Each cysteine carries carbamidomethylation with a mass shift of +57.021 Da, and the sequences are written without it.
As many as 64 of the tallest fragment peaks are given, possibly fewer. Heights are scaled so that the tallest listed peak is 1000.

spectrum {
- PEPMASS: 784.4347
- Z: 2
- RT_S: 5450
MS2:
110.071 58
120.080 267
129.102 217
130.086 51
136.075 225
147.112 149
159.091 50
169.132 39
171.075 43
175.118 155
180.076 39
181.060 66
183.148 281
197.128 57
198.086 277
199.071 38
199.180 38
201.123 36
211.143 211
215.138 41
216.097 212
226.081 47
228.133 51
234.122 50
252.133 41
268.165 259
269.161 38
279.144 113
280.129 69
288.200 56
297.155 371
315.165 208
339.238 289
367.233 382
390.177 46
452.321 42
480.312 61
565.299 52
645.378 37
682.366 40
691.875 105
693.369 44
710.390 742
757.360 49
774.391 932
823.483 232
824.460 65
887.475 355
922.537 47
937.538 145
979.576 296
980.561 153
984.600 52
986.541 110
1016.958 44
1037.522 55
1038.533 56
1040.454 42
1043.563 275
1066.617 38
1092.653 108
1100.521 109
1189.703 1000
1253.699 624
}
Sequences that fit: {"QSVPLGVIPLGAM(ox)NR": "99%"}
Modified residues: oxidation on M13; Theoretical neutral mass: 1566.8552 Da; Cleavages seen: 7 of 14; Neutral mass: 1566.855 Da
Assigned peaks: 175.118 y1 | 774.391 y7 | 887.475 y8 | 986.541 y9 | 1043.563 y10 | 1253.699 y12 | 216.097 b2 | 315.165 b3 | 710.390 y7-64 | 757.360 y7-17 | 922.537 y9-64 | 1092.653 y11-64 | 1189.703 y12-64 | 198.086 b2-18 | 199.071 b2-17 | 297.155 b3-18 | 565.299 b6-17 | 268.165 internal-PLG | 367.233 internal-VPLG

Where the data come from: In terms of species, the sample is from Mytilus edulis. Digestive gland mitochondria; Pro-Q Diamond phosphoprotein enrichment; short SDS-PAGE, in-gel reduction, alkylation, trypsin digestion, StageTip cleanup; nano-LC reversed phase ESI-MS/MS on Q Exactive Plus, label-free. Sample details: material: digestive gland mitochondria; extract: phosphoprotein enrichment; treatment: normoxic control. Digest: trypsin.